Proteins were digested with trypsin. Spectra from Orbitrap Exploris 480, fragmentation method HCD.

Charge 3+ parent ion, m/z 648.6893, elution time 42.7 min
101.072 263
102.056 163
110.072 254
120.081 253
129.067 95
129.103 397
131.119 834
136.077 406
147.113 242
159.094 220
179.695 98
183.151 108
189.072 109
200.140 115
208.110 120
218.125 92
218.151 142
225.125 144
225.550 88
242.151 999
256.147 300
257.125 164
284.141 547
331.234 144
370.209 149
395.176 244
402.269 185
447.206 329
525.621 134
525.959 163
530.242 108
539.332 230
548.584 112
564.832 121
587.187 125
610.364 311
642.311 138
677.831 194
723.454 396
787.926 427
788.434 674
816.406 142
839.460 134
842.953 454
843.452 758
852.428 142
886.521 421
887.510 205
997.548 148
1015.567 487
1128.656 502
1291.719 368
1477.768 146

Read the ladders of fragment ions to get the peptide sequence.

With m/z 648.6893 and charge 3+, the precursor has a neutral mass of 1943.046 Da.

The y ions, taken from the C-terminus, build up from water plus a proton (19.018):
y1 147.113: +128.095 = K
y2 218.151: +71.038 = A
y3 331.234: +113.083 = L/I
y4 402.269: +71.035 = A
y5 539.332: +137.063 = H
y6 610.364: +71.032 = A
y7 723.454: +113.090 = L/I
y8 886.521: +163.067 = Y
y9 1015.567: +129.046 = E
y10 1128.656: +113.089 = L/I
y11 1291.719: +163.063 = Y
The whole peptide (MH+) lies 652.33 above the last y ion, matching an unresolved gap

For the b series, read from the N-terminus and start from a proton (1.007):
b2 242.151: +241.144 = a gap that fits L/I + Q (order open)
b3 370.209: +128.058 = Q
b? 816.406: +446.197 = an unresolved gap

Across the two ladders, b 370.209 to the complement of y 1291.719: 283.13 = a gap that fits P + W (order open)

Reading, N- to C-terminus: [241.144 Da]Q[283.13 Da]YLEYLAHALAK (unresolved stretches are given as masses). Leu and Ile weigh the same, so both are written L.

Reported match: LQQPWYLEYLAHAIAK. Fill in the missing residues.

The gap of 241.144 is LQ, calculated 241.143.
The gap of 283.13 is PW, calculated 283.132.
Its calculated mass is 1943.031 Da, and the precursor gives 1943.046.

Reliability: firm
Labelled peaks: 147.11 (y(1)); 218.15 (y(2)); 331.23 (y(3)); 402.27 (y(4)); 539.33 (y(5)); 610.36 (y(6)); 723.45 (y(7)); 886.52 (y(8)); 1015.57 (y(9)); 1128.66 (y(10)); 564.83 (y(10)++); 1291.72 (y(11)); 1477.77 (y(12)); 787.93 (y(13)++); 525.62 (y(13)+++); 242.15 (b(2)); 370.21 (b(3)); 816.41 (b(6)); 129.10 (y(1)-H2O); 200.14 (y(2)-H2O); 997.55 (y(9)-H2O); 842.95 (y(14)-H2O++); 843.45 (y(14)-NH3++); 225.13 (b(2)-NH3); 256.15 (int PW-CO); 257.13 (int QQ); 284.14 (int PW); 447.21 (int PWY); 101.07 (immonium Q); 102.06 (immonium E); 110.07 (immonium H); 136.08 (immonium Y); 159.09 (immonium W); 525.96 (y(13)+++ iso1); 788.43 (y(13)++ iso1)